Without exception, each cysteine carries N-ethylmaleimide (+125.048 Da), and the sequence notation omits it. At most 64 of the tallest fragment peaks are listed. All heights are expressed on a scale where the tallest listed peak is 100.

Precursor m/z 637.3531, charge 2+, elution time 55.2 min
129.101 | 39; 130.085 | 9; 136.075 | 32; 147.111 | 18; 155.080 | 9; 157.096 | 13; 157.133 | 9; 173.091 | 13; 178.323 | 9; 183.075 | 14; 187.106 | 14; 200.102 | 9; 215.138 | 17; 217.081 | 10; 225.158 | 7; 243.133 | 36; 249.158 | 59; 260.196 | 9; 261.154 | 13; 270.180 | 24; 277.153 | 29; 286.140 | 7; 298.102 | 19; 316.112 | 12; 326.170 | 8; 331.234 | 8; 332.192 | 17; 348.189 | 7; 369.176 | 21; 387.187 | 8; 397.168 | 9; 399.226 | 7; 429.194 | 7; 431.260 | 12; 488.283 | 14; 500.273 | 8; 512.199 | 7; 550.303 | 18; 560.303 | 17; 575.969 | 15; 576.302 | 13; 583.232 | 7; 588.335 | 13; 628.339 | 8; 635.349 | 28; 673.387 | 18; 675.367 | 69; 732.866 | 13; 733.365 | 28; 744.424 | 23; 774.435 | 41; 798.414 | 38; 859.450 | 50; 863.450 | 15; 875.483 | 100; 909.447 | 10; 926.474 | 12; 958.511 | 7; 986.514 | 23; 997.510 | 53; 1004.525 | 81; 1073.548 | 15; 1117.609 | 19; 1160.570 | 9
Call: GVIETVSEQALK (65%) / GVLETVSEQALK (35%)
Measured neutral mass: 1272.692 Da
Fragment ions (first sequence):
129.101 | 39 = a2; 130.085 | 9 = y1-NH3; 136.075 | 32 = unassigned; 147.111 | 18 = y1; 155.080 | 9 = unassigned; 157.096 | 13 = b2; 157.133 | 9 = unassigned; 173.091 | 13 = unassigned; 178.323 | 9 = unassigned; 183.075 | 14 = unassigned; 187.106 | 14 = unassigned; 200.102 | 9 = unassigned; 215.138 | 17 = unassigned; 217.081 | 10 = unassigned; 225.158 | 7 = unassigned; 243.133 | 36 = unassigned; 249.158 | 59 = unassigned; 260.196 | 9 = y2; 261.154 | 13 = unassigned; 270.180 | 24 = b3; 277.153 | 29 = unassigned; 286.140 | 7 = unassigned; 298.102 | 19 = unassigned; 316.112 | 12 = unassigned; 326.170 | 8 = unassigned; 331.234 | 8 = y3; 332.192 | 17 = unassigned; 348.189 | 7 = unassigned; 369.176 | 21 = unassigned; 387.187 | 8 = unassigned; 397.168 | 9 = unassigned; 399.226 | 7 = b4; 429.194 | 7 = unassigned; 431.260 | 12 = unassigned; 488.283 | 14 = unassigned; 500.273 | 8 = b5; 512.199 | 7 = unassigned; 550.303 | 18 = y10-H2O 2+; 560.303 | 17 = unassigned; 575.969 | 15 = unassigned; 576.302 | 13 = unassigned; 583.232 | 7 = unassigned; 588.335 | 13 = y5; 628.339 | 8 = unassigned; 635.349 | 28 = unassigned; 673.387 | 18 = unassigned; 675.367 | 69 = y6; 732.866 | 13 = unassigned; 733.365 | 28 = unassigned; 744.424 | 23 = unassigned; 774.435 | 41 = y7; 798.414 | 38 = unassigned; 859.450 | 50 = unassigned; 863.450 | 15 = unassigned; 875.483 | 100 = y8; 909.447 | 10 = unassigned; 926.474 | 12 = unassigned; 958.511 | 7 = unassigned; 986.514 | 23 = y9-H2O; 997.510 | 53 = unassigned; 1004.525 | 81 = y9; 1073.548 | 15 = unassigned; 1117.609 | 19 = y10; 1160.570 | 9 = unassigned

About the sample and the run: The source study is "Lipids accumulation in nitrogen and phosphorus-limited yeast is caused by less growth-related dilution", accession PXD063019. The study's record names Yarrowia lipolytica and Rhodotorula toruloides. Recorded for this sample: strain: IFO0880; material: cells; method: label-free data-dependent acquisition, Orbitrap Fusion Lumos. Proteolysis was carried out with trypsin. Fragmentation mode: HCD.